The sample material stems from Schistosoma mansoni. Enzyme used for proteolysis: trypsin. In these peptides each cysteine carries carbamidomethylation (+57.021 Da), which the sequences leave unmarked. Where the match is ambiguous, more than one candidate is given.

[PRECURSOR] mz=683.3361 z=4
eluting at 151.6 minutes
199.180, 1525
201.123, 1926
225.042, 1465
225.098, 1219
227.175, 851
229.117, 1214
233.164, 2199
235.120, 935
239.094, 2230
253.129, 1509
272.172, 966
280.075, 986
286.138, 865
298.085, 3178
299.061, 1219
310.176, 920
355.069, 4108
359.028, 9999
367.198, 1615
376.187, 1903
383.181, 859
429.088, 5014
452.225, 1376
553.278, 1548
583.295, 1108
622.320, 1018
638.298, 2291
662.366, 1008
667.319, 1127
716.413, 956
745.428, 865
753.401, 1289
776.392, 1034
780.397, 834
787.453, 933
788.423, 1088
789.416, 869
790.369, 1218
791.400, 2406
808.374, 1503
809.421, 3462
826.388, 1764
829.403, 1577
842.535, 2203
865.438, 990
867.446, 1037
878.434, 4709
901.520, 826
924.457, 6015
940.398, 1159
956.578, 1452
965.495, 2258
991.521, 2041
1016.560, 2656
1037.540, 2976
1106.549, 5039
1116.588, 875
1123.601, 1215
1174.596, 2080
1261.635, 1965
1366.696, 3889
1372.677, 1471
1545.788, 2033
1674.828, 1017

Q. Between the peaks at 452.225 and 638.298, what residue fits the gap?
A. A residue mass of 186.079, that of tryptophan (W), matches the observed gap of 186.073.

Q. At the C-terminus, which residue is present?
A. K, lysine.

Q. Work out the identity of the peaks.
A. y2 +YK (310.176), y3 +G (367.198), y4 +W (553.278), y5 +N (667.319), y6 +L (780.397), y7 +S (867.446), y8 +G (924.457), y9 +I (1037.540), y10 +H (1174.596), y11 +S (1261.635), y14 +GVQ (1545.788), y15 +E (1674.828), b2 +IS (201.123), b4 +HN (452.225), b5 +W (638.298), b7 +ST (826.388), y11-H2O²⁺ (622.320), y12-NH3 (1372.677), y15-NH3²⁺ (829.403), y16-H2O²⁺ (878.434), b7-H2O (808.374), b8-NH3 (940.398), internal-VEG (286.138)

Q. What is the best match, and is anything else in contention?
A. ISHNWSTMVEGVQSHIGSLNWGYK
P(correct): 99%
Not ruled out: n/a